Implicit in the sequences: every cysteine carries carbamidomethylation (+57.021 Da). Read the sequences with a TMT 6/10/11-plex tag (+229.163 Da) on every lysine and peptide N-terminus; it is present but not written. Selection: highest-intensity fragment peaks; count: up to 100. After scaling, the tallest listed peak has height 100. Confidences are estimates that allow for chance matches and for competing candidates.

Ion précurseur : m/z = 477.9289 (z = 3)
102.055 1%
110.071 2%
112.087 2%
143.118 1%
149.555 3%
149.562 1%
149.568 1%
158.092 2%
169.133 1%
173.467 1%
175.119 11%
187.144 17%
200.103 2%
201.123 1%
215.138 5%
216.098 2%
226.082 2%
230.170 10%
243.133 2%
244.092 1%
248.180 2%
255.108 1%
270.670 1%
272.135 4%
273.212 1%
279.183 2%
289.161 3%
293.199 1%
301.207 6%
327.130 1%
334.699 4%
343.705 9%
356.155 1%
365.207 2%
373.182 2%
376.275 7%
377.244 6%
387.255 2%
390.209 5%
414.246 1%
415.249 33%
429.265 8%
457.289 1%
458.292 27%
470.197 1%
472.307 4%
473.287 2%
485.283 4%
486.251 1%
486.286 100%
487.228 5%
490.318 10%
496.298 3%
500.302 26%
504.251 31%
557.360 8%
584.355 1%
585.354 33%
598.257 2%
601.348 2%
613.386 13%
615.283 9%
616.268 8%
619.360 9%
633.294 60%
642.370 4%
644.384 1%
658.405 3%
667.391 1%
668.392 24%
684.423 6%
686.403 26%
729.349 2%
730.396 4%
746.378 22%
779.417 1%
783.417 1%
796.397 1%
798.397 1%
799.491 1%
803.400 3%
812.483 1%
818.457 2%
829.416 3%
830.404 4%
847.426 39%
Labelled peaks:
175.119 → y1 +R
289.161 → y2 +N
390.209 → y3 +T
504.251 → y4 +N
633.294 → y5 +E
746.378 → y6 +I
847.426 → y7 +T
301.207 → b1 +A
415.249 → b2 +N
486.286 → b3 +A
585.354 → b4 +V
686.403 → b5 +T
799.491 → b6 +I
158.092 → y1-NH3
272.135 → y2-NH3
373.182 → y3-NH3
487.228 → y4-NH3
615.283 → y5-H2O
616.268 → y5-NH3
729.349 → y6-NH3
829.416 → y7-H2O
830.404 → y7-NH3
668.392 → b5-H2O
273.212 → a1
387.255 → a2
458.292 → a3
557.360 → a4
658.405 → a5
187.144 → internal-TI-CO
201.123 → internal-VT
215.138 → internal-TI
216.098 → internal-NT
226.082 → internal-EN-H2O
243.133 → internal-IE
244.092 → internal-EN
102.055 → imm(E)
112.087 → imm(R-NH3)
230.170 → tag ion
Candidate peptides:
#1 ANAVTIENTNR (high, 99%)
Chemical formula: C56[13C]4H103N18[15N]O21; Calculated monoisotopic mass: 1430.7680 Da; Precursor mass error: -2.2 ppm; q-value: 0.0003; Protein match: Adenylyl cyclase-associated protein (CTHT_0034130, G0S645); Position in protein: 425-435; Organism: Chaetomium thermophilum; Stretches of unproven order: none
Likely interfering peptide: AQAIAQENK, charge 3, m/z 477.61; its peaks: y1 376.275, b2 429.265, y2 490.318, b3 500.302, b4 613.386, y3 619.360, b5 684.423, b6 812.483, y5 818.457

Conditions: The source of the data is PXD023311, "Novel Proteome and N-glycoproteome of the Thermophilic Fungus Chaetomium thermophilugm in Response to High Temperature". This sample is of Thermochaetoides thermophila origin. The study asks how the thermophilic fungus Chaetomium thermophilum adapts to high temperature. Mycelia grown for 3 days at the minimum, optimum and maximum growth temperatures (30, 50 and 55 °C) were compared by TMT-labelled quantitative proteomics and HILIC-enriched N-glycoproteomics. Sample details: strain: CGMCC 3.17990; material: mycelium; medium: CCM medium; time: 3 days growth; temperature: 30, 50 and 55 °C mixed in one TMT set; fraction: 17. The proteins were cleaved with trypsin. Instrument used: Q Exactive Plus. Fragmentation used: HCD.